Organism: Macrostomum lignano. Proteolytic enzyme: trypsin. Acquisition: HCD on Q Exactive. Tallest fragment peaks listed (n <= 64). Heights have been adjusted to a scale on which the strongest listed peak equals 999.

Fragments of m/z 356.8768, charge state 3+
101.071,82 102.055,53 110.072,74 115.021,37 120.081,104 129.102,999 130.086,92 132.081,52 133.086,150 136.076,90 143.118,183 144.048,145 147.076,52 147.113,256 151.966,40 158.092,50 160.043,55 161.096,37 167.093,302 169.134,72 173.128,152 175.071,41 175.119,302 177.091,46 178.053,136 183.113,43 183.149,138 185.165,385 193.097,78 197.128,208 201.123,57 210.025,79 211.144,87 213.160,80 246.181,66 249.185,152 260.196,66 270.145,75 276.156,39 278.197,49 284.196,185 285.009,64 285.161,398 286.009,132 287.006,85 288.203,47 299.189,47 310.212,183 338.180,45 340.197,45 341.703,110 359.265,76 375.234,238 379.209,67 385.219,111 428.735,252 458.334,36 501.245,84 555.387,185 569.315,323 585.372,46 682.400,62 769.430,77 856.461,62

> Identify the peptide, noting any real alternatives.
VLSSIH[Carbamidomethyl]SLR
ID confidence: 90%
Not ruled out: none

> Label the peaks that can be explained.
110.072 immonium H | 158.092 y1-NH3 | 175.119 y1 | 185.165 a2 | 213.160 b2 | 276.156 y4-H2O++ | 285.161 y4++ | 288.203 y2 | 341.703 y5++ | 375.234 y3 | 385.219 y6++ | 428.735 y7++ | 569.315 y4 | 682.400 y5 | 769.430 y6 | 856.461 y7

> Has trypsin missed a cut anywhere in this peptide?
No site was missed.

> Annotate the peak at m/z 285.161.
m/z 285.161 is labelled y4++, which refers to the last 4 residues (HSLR), charge 2+.